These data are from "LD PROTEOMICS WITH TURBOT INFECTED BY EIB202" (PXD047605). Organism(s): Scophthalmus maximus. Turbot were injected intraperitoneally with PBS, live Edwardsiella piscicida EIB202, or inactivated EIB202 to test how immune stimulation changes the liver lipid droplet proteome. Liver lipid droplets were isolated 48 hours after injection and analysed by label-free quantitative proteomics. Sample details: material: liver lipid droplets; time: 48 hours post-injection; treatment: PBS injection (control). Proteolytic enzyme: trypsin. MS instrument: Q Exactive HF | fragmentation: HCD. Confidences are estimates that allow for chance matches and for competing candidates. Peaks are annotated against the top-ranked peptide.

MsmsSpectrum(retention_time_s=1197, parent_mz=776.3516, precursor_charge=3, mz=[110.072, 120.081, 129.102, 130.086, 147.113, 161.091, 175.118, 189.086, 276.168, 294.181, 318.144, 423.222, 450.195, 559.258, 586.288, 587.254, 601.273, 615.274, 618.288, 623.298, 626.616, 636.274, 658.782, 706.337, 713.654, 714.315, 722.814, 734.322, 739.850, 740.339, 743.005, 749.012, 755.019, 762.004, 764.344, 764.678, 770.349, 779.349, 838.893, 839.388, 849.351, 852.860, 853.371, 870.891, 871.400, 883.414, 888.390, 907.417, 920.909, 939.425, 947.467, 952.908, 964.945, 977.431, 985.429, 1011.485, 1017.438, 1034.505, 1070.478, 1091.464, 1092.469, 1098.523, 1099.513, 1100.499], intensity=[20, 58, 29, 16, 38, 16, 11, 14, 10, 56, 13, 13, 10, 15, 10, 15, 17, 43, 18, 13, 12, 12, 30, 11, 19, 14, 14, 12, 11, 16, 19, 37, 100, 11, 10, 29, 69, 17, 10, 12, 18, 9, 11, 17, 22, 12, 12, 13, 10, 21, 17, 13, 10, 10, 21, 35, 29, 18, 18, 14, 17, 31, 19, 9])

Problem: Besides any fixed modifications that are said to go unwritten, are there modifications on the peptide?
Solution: Yes, this peptide has oxidation on M15.

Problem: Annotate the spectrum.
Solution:
  147.113 y1 +K
  294.181 y2 +F
  423.222 y3 +E
  623.298 y5 +AE
  770.349 y6 +M[+15.9949]
  883.414 y7 +L
  1011.485 y9 +GA
  1098.523 y10 +S
  618.288 y11++ +H
  739.850 y13++ +KD
  870.891 y15++ +FD
  939.425 y16++ +H
  713.654 y18+++ +FN
  189.086 b2 +TS
  450.195 b4 +FN
  587.254 b5 +H
  734.322 b6 +F
  849.351 b7 +D
  977.431 b8 +K
  1092.469 b9 +D
  615.274 b10++ +H
  658.782 b11++ +S
  722.814 b13++ +GA
  779.349 b14++ +L
  852.860 b15++ +M[+15.9949]
  888.390 b16++ +A
  952.908 b17++ +E
  1017.438 b18++ +E
  129.102 y1-H2O
  130.086 y1-NH3
  276.168 y2-H2O
  706.337 y6-CH4SO
  1034.505 y10-CH4SO
  586.288 y11-CH4SO++
  838.893 y15-CH4SO++
  318.144 b3-H2O
  714.315 b13-NH3++
  161.091 a2
  559.258 a5
  755.019 precursor-CH4SO+++
  110.072 Imm-H
  120.081 Imm-F
  839.388 y15-CH4SO++ 13C
  871.400 y15++ 13C

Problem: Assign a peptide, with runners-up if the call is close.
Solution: TSFNHFDKDHSGALM[+15.9949]AEEFK (firm, 99%)